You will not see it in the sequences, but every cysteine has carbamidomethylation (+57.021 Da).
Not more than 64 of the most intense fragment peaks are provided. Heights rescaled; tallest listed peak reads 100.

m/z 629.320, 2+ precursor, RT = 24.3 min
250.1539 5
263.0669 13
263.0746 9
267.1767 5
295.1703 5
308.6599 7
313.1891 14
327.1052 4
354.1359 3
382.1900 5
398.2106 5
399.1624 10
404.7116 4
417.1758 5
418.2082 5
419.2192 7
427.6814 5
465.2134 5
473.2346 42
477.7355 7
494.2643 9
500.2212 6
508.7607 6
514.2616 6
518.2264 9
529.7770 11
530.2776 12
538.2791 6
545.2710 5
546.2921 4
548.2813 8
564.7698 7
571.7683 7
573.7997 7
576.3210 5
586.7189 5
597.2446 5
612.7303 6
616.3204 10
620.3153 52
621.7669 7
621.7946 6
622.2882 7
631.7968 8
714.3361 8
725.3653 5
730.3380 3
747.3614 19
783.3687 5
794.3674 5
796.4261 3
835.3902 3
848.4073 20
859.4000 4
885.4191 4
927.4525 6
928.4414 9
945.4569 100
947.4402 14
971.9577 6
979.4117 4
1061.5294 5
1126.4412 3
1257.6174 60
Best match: QAIPTMAQNQR
Confidence: 99%
Modifications: none
Calculated mass: 1256.6296 Da
Species: Flavobacterium johnsoniae
Fragment matches: 308.6599: y5^2, 313.1891: b3, 473.2346: y8^2, 494.2643: b5-NH3, 529.7770: y9^2, 530.2776: y9^2 M+1, 616.3204: y5, 620.3153: prec-H2O^2, 730.3380: y6-NH3, 747.3614: y6, 848.4073: y7, 927.4525: y8-H2O, 928.4414: y8-NH3, 945.4569: y8

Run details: The sample is from Flavobacterium johnsoniae. Recorded for this sample: medium: CYE medium. The peptides result from digestion with trypsin. Tandem mass spectra were obtained on timsTOF Pro.